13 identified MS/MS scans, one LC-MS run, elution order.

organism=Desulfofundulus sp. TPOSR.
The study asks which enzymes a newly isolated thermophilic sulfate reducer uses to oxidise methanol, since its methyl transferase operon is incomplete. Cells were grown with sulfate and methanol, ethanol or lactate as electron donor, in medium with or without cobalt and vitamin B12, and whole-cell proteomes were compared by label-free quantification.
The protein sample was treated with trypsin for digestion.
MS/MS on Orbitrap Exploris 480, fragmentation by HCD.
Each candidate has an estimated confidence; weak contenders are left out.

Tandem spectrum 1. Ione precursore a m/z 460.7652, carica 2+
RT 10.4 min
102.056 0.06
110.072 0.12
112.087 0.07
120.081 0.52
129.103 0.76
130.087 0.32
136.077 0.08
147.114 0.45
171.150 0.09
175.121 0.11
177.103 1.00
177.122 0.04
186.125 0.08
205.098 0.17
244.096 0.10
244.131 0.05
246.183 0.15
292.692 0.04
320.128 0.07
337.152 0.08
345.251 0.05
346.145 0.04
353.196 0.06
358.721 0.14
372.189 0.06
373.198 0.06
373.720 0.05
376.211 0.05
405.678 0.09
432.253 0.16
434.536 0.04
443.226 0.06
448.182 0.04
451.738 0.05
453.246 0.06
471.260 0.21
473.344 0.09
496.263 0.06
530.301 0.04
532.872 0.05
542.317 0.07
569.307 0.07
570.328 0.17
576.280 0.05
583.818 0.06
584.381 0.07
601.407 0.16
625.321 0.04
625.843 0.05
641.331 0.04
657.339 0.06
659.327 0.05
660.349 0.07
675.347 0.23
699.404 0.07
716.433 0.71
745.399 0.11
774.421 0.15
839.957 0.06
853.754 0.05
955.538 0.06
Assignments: 177.103 -> a_2 | 129.103 -> y_1-H2O | 716.433 -> y_6 | 120.081 -> imm. F | 147.114 -> y_1 | 130.087 -> y_1-NH3 | 675.347 -> b_6 | 471.260 -> internal DQKV | 205.098 -> b_2 | 432.253 -> y_7 2+ | 601.407 -> y_5 | 246.183 -> y_2 | 774.421 -> b_7 | 358.721 -> y_6 2+ | 244.096 -> internal DQ | 473.344 -> y_4 | 699.404 -> y_6-NH3 | 584.381 -> y_5-NH3 | 320.128 -> b_3 | 372.189 -> internal DQK | 657.339 -> b_6-H2O | 576.280 -> b_5 | 345.251 -> y_3 | 292.692 -> y_5-NH3 2+ | 448.182 -> b_4
Possible peptides:
  GFDQKVVK 99%
Molecular formula: C42H69N11O12
Share of listed intensity explained: 71%
From protein: Cell division protein FtsZ (ftsZ, A0A6N7IVS4)
Observed mass: 919.516 Da

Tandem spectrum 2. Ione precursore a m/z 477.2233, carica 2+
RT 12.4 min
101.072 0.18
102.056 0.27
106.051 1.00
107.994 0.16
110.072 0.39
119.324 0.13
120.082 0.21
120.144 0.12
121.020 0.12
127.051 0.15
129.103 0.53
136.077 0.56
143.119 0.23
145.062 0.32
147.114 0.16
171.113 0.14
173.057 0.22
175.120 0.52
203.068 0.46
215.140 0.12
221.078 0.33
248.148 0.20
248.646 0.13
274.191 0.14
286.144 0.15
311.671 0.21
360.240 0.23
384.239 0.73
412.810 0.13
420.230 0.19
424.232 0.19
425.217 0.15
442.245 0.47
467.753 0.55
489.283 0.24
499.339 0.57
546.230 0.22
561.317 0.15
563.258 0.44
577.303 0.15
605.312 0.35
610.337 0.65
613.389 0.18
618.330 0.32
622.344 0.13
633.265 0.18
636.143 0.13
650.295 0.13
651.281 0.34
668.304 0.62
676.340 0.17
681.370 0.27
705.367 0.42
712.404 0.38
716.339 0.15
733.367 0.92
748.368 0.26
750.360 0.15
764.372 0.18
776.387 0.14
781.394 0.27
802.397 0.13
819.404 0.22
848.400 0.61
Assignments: 106.051 -> y_1 | 733.367 -> b_6 | 668.304 -> y_5 | 848.400 -> b_7 | 136.077 -> imm. Y | 442.245 -> b_4 | 203.068 -> y_2-H2O | 605.312 -> b_5 | 651.281 -> y_5-NH3 | 221.078 -> y_2 | 145.062 -> a_2 | 781.394 -> y_6 | 173.057 -> b_2 | 424.232 -> b_4-H2O | 764.372 -> y_6-NH3 | 101.072 -> imm. Q | 716.339 -> b_6-NH3 | 425.217 -> b_4-NH3 | 561.317 -> internal IRYQ | 286.144 -> b_3 | 650.295 -> y_5-H2O
Possible peptides:
  DGIRYQDS 98%
Molecular formula: C39H60N12O16
Share of listed intensity explained: 41%
From protein: AAA domain-containing protein (SAMN02745219_02353, A0A1M6IJX8)
Observed mass: 952.432 Da

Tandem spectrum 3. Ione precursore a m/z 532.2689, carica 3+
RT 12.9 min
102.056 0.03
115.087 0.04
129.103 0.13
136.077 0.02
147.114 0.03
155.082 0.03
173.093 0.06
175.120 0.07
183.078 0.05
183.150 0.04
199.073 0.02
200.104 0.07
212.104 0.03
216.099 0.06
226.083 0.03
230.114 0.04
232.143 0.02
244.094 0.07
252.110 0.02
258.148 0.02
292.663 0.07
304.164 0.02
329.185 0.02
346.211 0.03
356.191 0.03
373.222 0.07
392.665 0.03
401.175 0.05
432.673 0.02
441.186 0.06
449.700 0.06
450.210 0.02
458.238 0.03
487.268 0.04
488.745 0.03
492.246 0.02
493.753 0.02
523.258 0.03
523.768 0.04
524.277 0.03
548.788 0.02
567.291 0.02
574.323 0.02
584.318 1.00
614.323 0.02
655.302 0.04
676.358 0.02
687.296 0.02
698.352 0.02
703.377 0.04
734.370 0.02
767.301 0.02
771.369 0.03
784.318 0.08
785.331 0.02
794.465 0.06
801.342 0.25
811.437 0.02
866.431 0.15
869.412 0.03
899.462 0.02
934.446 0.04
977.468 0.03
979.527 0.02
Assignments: 584.318 -> y_5 | 801.342 -> b_7 | 784.318 -> b_7-NH3 | 292.663 -> y_5 2+ | 373.222 -> y_3 | 244.094 -> b_2 | 175.120 -> y_1 | 216.099 -> a_2 | 441.186 -> b_8-NH3 2+ | 449.700 -> b_8 2+ | 794.465 -> y_7 | 401.175 -> b_7 2+ | 487.268 -> y_4 | 212.104 -> internal NP | 356.191 -> y_3-NH3 | 226.083 -> b_2-H2O | 392.665 -> b_7-NH3 2+ | 102.056 -> imm. E | 676.358 -> y_12 2+ | 567.291 -> y_5-NH3 | 687.296 -> b_6 | 329.185 -> internal EKA | 258.148 -> internal EK | 979.527 -> y_9
Possible peptides:
  NEDEKANPLPNPTR 99%
Molecular formula: C66H107N21O25
Share of listed intensity explained: 61%
From protein: Putative adenylylsulfate reductase-associated electron transfer protein QmoB (SAMN02745219_03060, A0A1M6L585)
Observed mass: 1593.785 Da

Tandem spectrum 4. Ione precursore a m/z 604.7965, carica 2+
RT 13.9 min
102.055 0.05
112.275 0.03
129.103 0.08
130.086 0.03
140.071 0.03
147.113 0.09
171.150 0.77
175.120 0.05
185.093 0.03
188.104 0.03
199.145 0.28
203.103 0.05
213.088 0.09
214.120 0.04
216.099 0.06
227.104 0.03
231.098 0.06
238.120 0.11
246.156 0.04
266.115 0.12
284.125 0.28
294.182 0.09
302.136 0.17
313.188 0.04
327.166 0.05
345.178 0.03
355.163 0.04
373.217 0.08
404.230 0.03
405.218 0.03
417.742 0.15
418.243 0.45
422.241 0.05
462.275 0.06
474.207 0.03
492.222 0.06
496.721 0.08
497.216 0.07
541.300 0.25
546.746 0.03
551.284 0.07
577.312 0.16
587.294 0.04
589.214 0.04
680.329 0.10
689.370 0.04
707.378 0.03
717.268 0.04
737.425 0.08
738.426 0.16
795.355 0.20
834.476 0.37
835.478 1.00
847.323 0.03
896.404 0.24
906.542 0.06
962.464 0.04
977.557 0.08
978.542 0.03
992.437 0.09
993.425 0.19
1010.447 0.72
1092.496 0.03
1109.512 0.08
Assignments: 171.150 -> a_2 | 1010.447 -> y_8 | 199.145 -> b_2 | 896.404 -> y_7 | 795.355 -> y_6 | 993.425 -> y_8-NH3 | 680.329 -> y_5 | 294.182 -> y_2 | 147.113 -> y_1 | 992.437 -> y_8-H2O | 129.103 -> y_1-H2O | 496.721 -> y_8-H2O 2+ | 1109.512 -> y_9 | 551.284 -> y_4 | 497.216 -> y_8-NH3 2+ | 216.099 -> internal NT | 422.241 -> y_3 | 102.055 -> imm. E | 214.120 -> internal VN | 313.188 -> b_3 | 546.746 -> y_9-NH3 2+ | 130.086 -> y_1-NH3 | 1092.496 -> y_9-NH3 | 404.230 -> y_3-H2O | 188.104 -> internal NT-CO | 405.218 -> y_3-NH3
Possible peptides:
  VVNTDEEQFK 99%
Molecular formula: C52H81N13O20
Share of listed intensity explained: 44%
Observed mass: 1207.578 Da

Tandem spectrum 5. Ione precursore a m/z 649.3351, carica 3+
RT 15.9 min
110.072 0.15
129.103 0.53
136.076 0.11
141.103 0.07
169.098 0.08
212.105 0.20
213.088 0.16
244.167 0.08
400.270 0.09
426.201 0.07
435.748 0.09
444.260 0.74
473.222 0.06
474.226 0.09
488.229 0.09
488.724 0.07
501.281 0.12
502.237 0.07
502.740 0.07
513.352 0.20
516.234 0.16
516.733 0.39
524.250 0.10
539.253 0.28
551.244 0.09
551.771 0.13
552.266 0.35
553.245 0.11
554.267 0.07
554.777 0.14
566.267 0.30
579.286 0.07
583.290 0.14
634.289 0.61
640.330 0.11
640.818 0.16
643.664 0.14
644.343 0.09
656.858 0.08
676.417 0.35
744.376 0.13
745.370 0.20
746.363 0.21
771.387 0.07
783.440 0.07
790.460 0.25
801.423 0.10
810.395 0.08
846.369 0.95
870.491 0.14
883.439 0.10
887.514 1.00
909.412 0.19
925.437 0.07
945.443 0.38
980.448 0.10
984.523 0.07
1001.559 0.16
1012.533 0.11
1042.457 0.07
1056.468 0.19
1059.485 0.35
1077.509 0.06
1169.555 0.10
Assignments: 887.514 -> y_7 | 846.369 -> b_8 | 444.260 -> y_7 2+ | 634.289 -> b_6 | 129.103 -> y_1-H2O | 945.443 -> b_9 | 676.417 -> y_5 | 1059.485 -> b_10 | 790.460 -> y_6 | 212.105 -> internal NP | 513.352 -> y_4 | 1001.559 -> y_8 | 213.088 -> internal DP | 870.491 -> y_7-NH3 | 643.664 -> prec-NH3 3+ | 501.281 -> y_8 2+ | 136.076 -> imm. Y | 435.748 -> y_7-NH3 2+ | 400.270 -> y_3 | 169.098 -> b_2-NH3 | 244.167 -> y_2 | 656.858 -> y_11 2+ | 984.523 -> y_8-NH3 | 426.201 -> internal PDVN | 1042.457 -> b_10-NH3 | 502.237 -> b_5-NH3 | 473.222 -> b_9 2+
Possible peptides:
  KGMTTDPDVNPNYIRPK 99%
Molecular formula: C84H136N24O27S
Share of listed intensity explained: 59%
From protein: Adenylylsulfate reductase subunit A (SAMN02745219_03058, A0A1M6L506)
Observed mass: 1944.983 Da

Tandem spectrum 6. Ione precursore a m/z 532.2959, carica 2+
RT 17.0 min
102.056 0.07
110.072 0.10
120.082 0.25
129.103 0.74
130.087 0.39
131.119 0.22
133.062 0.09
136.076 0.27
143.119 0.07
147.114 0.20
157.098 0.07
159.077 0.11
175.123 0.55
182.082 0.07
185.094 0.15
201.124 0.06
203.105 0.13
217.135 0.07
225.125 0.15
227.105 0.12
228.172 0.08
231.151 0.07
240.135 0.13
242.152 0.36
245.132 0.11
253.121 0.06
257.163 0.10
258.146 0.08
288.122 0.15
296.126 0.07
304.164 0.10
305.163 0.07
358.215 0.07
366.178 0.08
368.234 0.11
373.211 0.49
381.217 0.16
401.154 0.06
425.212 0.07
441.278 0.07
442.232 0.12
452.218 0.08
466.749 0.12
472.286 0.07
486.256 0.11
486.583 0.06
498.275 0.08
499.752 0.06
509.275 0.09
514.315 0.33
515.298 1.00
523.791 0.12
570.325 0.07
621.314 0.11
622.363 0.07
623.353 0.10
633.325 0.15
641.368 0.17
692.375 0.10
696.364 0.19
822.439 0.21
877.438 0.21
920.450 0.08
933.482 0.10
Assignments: 242.152 -> b_2 | 136.076 -> imm. Y | 822.439 -> y_7 | 381.217 -> y_3 | 225.125 -> b_2-NH3 | 466.749 -> y_8-H2O 2+ | 442.232 -> b_4 | 933.482 -> y_8-NH3 | 509.275 -> y_4 | 102.056 -> imm. E | 622.363 -> y_5 | 182.082 -> y_1 | 253.121 -> y_2
Possible peptides:
  LQEALQKAY 99%
Molecular formula: C48H78N12O15
Share of listed intensity explained: 18%
From protein: Alanine--tRNA ligase (alaS, A0A1M6ID53)
Observed mass: 1062.577 Da

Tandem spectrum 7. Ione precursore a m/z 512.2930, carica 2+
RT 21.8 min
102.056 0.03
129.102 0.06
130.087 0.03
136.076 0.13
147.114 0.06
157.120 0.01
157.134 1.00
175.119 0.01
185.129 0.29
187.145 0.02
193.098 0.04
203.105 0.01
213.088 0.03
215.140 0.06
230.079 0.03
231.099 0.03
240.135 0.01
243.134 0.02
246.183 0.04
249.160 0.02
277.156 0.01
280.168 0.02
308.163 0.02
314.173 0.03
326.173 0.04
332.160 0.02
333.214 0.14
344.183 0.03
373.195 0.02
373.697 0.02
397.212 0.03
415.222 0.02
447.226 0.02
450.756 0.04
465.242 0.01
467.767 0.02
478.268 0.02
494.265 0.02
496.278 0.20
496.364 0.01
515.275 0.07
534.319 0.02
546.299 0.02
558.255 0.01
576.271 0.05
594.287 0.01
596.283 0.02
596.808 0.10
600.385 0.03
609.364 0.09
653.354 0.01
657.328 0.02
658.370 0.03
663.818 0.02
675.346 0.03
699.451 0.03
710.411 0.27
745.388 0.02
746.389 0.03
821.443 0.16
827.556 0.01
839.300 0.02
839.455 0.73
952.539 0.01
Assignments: 157.134 -> a_2 | 839.455 -> y_7 | 185.129 -> b_2 | 710.411 -> y_6 | 496.278 -> y_4 | 821.443 -> y_7-H2O | 333.214 -> y_3 | 136.076 -> imm. Y | 609.364 -> y_5 | 129.102 -> y_1-H2O | 147.114 -> y_1 | 215.140 -> internal TI | 246.183 -> y_2 | 326.173 -> internal IET-H2O | 231.099 -> internal ET | 344.183 -> internal IET | 130.087 -> y_1-NH3 | 397.212 -> b_4-H2O | 314.173 -> b_3 | 102.056 -> imm. E | 213.088 -> internal ET-H2O | 478.268 -> y_4-H2O | 243.134 -> internal IE | 249.160 -> internal IY-CO | 187.145 -> internal TI-CO | 467.767 -> y_8-H2O 2+ | 415.222 -> b_4 | 952.539 -> y_8 | 203.105 -> internal ET-CO | 277.156 -> internal IY
Possible peptides:
  AIETIYSVK 99%
Molecular formula: C47H78N10O15
Share of listed intensity explained: 81%
From protein: Iron-only hydrogenase maturation protein HydG (SAMN02745219_01259, A0A1M6ENG3)
Observed mass: 1022.571 Da

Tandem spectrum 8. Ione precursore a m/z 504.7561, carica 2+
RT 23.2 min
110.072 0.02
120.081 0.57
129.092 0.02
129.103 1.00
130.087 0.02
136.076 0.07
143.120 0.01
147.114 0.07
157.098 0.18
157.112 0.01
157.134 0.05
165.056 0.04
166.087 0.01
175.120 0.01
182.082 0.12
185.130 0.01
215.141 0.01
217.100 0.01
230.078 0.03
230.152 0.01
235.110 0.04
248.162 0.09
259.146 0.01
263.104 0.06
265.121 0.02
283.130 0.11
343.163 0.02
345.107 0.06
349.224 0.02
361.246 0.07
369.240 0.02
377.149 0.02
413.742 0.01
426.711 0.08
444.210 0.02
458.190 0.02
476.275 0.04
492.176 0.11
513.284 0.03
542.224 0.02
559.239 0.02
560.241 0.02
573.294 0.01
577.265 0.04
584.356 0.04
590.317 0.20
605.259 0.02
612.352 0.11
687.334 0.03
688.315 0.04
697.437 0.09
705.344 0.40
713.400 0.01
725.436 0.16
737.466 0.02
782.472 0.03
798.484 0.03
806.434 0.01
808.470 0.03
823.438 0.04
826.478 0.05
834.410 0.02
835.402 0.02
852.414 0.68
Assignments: 129.103 -> a_2 | 852.414 -> y_7 | 120.081 -> imm. F | 705.344 -> y_6 | 590.317 -> y_5 | 157.098 -> b_2 | 492.176 -> internal FDND | 248.162 -> y_2 | 426.711 -> y_7 2+ | 147.114 -> y_1 | 361.246 -> y_3 | 263.104 -> internal FD | 345.107 -> internal DND | 235.110 -> internal FD-CO | 476.275 -> y_4 | 688.315 -> y_6-NH3 | 687.334 -> y_6-H2O | 230.078 -> internal DN | 834.410 -> y_7-H2O | 458.190 -> internal DNDL | 130.087 -> y_1-NH3 | 343.163 -> internal NDL | 444.210 -> internal NDLT | 377.149 -> internal FDN | 215.141 -> internal LT | 573.294 -> y_5-NH3 | 230.152 -> y_2-H2O
Possible peptides:
  GVFDNDLTK 99%
Molecular formula: C44H69N11O16
Share of listed intensity explained: 74%
Observed mass: 1007.498 Da

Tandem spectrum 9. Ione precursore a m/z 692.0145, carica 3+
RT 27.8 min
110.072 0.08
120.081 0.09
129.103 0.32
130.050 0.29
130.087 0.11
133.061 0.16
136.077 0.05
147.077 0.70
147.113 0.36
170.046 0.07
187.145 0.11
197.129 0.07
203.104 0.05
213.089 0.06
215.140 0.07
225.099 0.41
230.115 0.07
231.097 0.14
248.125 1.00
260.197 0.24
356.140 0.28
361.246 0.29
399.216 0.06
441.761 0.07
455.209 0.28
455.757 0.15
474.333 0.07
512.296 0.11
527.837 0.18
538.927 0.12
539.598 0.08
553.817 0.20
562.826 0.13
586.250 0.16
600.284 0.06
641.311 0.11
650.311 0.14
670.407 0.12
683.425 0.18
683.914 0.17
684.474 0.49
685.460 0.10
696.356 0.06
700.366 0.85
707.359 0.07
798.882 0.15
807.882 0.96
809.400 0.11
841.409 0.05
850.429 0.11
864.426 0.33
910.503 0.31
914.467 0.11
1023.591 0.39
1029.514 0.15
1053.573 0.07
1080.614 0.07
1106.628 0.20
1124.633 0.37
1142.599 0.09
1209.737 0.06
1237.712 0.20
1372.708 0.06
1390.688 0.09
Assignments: 248.125 -> y_2 | 807.882 -> b_15 2+ | 147.077 -> y_1 | 225.099 -> b_2 | 864.426 -> b_16 2+ | 130.050 -> y_1-NH3 | 455.209 -> b_4 | 356.140 -> b_3 | 586.250 -> b_5 | 798.882 -> b_15-H2O 2+ | 231.097 -> y_2-NH3 | 650.311 -> b_12 2+ | 187.145 -> internal TI-CO | 641.311 -> b_12-H2O 2+ | 110.072 -> imm. H | 197.129 -> internal TI-H2O | 215.140 -> internal TI | 230.115 -> y_2-H2O
Possible peptides:
  SHMVMPHGIHATISDLVTQ 99%
Molecular formula: C89H144N26O27S2
Share of listed intensity explained: 42%
Observed mass: 2073.022 Da

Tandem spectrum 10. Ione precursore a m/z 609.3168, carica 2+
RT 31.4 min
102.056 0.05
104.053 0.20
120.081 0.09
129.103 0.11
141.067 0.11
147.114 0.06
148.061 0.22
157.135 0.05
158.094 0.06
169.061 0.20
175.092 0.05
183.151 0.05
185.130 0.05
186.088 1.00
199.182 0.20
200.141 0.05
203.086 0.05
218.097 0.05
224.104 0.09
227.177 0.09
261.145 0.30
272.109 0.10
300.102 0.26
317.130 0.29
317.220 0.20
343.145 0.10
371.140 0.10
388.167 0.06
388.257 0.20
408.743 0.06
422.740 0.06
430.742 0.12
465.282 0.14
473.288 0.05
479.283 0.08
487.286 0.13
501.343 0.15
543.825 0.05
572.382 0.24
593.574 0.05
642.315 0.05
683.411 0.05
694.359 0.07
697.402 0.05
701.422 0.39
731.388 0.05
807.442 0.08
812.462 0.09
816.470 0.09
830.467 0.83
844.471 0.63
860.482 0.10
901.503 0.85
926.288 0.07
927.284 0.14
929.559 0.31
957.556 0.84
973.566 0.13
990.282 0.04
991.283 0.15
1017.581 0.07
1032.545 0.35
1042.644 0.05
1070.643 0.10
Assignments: 186.088 -> b_2 | 901.503 -> y_9 | 830.467 -> y_8 | 701.422 -> y_7 | 1032.545 -> y_10 | 317.130 -> b_3 | 300.102 -> b_3-NH3 | 572.382 -> y_6 | 169.061 -> b_2-NH3 | 104.053 -> imm. M | 388.257 -> y_4 | 317.220 -> y_3 | 501.343 -> y_5 | 129.103 -> y_1-H2O | 371.140 -> b_4-NH3 | 812.462 -> y_8-H2O | 388.167 -> b_4 | 147.114 -> y_1 | 158.094 -> a_2 | 175.092 -> internal MA-CO | 157.135 -> internal AL-CO | 683.411 -> y_7-H2O | 203.086 -> internal MA | 185.130 -> internal AL | 102.056 -> imm. E
Possible peptides:
  ANMAEEALAGLK 99%
Molecular formula: C51H88N14O18S
Share of listed intensity explained: 53%
From protein: Uncharacterized protein (SAMN02745219_03056, A0A1M6L4V5)
Observed mass: 1216.619 Da

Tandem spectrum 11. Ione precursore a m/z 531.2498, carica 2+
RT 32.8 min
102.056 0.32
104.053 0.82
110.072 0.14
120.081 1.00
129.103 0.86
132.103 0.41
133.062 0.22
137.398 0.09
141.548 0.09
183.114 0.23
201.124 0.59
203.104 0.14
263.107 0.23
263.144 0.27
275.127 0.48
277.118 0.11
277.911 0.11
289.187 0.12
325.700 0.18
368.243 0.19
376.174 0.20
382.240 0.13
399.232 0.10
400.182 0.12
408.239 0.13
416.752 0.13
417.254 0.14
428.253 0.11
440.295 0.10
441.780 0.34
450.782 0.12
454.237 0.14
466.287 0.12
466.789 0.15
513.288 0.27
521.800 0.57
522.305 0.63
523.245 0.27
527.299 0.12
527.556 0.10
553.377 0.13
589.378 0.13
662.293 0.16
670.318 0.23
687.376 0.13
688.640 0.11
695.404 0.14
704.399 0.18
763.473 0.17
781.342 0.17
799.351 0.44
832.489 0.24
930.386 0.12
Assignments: 120.081 -> imm. F | 104.053 -> imm. M | 275.127 -> b_2 | 799.351 -> b_6 | 132.103 -> y_1 | 102.056 -> imm. E | 263.144 -> y_2 | 523.245 -> b_4 | 670.318 -> b_5 | 376.174 -> b_3 | 781.342 -> b_6-H2O | 110.072 -> imm. H | 400.182 -> b_6 2+ | 930.386 -> b_7
Possible peptides:
  HHTFFEML 99%
Molecular formula: C50H68N12O12S
Share of listed intensity explained: 39%
Observed mass: 1060.485 Da

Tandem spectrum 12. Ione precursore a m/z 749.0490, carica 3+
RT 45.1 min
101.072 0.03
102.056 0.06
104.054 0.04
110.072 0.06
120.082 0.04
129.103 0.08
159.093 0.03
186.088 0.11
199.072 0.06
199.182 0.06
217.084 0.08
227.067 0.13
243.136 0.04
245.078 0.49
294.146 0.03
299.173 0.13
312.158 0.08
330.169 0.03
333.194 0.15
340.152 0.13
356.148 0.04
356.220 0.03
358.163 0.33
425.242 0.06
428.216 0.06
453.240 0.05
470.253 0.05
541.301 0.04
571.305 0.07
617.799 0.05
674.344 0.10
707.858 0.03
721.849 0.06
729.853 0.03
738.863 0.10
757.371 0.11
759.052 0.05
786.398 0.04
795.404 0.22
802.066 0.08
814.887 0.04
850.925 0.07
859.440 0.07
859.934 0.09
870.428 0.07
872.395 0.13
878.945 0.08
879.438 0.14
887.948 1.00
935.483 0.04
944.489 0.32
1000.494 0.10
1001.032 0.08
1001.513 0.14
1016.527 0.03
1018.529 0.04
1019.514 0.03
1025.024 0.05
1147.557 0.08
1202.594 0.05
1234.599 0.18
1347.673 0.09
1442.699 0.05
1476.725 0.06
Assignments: 887.948 -> y_15 2+ | 245.078 -> b_2 | 358.163 -> b_3 | 944.489 -> y_16 2+ | 795.404 -> y_13 2+ | 1234.599 -> y_10 | 333.194 -> y_2 | 879.438 -> b_16-H2O 2+ | 299.173 -> internal LGQ | 340.152 -> b_3-H2O | 227.067 -> b_2-H2O | 872.395 -> y_7 | 757.371 -> y_6 | 186.088 -> internal GQ | 738.863 -> y_12 2+ | 1000.494 -> y_8 | 674.344 -> y_11 2+ | 859.934 -> y_14 2+ isotope | 1347.673 -> y_11 | 1147.557 -> y_9 | 129.103 -> y_1-H2O | 217.084 -> a_2 | 878.945 -> y_15-H2O 2+ | 1001.032 -> y_17 2+ | 850.925 -> y_14-NH3 2+ | 859.440 -> y_14 2+ | 571.305 -> y_4 | 428.216 -> internal GQLE | 102.056 -> a_1 | 110.072 -> imm. H | 1476.725 -> y_12 | 453.240 -> b_4-H2O | 470.253 -> y_3 | 617.799 -> y_10 2+ | 243.136 -> internal LE | 120.082 -> imm. F | 786.398 -> y_13-H2O 2+ | 935.483 -> y_16-H2O 2+ | 330.169 -> a_3 | 159.093 -> imm. W | 729.853 -> y_12-H2O 2+ | 356.220 -> internal LEL | 101.072 -> imm. Q
Possible peptides:
  EDLLGQLELSFKDGETHWK 99%
Molecular formula: C101H153N25O33
Share of listed intensity explained: 82%
From protein: Dissimilatory sulfite reductase alpha subunit (SAMN02745219_00872, A0A1M6D9M2)
Observed mass: 2244.125 Da

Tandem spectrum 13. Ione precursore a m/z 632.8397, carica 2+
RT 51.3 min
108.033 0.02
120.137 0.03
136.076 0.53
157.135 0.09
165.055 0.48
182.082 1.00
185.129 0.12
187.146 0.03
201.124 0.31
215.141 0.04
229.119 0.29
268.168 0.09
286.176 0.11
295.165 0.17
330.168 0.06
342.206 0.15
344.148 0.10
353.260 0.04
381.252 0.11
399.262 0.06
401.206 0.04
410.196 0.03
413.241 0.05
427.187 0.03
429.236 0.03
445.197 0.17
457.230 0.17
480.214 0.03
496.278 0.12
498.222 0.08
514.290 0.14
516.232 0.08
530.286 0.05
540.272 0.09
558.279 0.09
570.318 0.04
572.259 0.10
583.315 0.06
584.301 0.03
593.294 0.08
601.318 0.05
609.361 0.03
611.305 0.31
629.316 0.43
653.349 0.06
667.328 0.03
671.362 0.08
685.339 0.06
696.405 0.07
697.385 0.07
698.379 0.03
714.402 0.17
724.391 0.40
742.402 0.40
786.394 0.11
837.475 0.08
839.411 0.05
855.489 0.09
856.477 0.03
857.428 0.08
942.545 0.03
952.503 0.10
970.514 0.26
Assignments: 182.082 -> y_1 | 136.076 -> imm. Y | 724.391 -> b_7-H2O | 742.402 -> b_7 | 201.124 -> internal ID-CO | 229.119 -> internal ID | 970.514 -> b_9 | 457.230 -> internal LEDV | 714.402 -> a_7 | 295.165 -> y_2 | 342.206 -> internal IDI | 185.129 -> b_2 | 286.176 -> b_3 | 381.252 -> b_4-H2O | 952.503 -> b_9-H2O | 344.148 -> internal EDV | 855.489 -> b_8 | 268.168 -> b_3-H2O | 157.135 -> a_2 | 837.475 -> b_8-H2O | 399.262 -> b_4 | 215.141 -> internal TL | 410.196 -> y_3 | 187.146 -> internal TL-CO
Possible peptides:
  LATLEDVIDIY 98%
Molecular formula: C58H93N11O20
Share of listed intensity explained: 59%
From protein: Iron-containing alcohol dehydrogenase (GFC01_00315, A0A6N7IMC2)
Observed mass: 1263.665 Da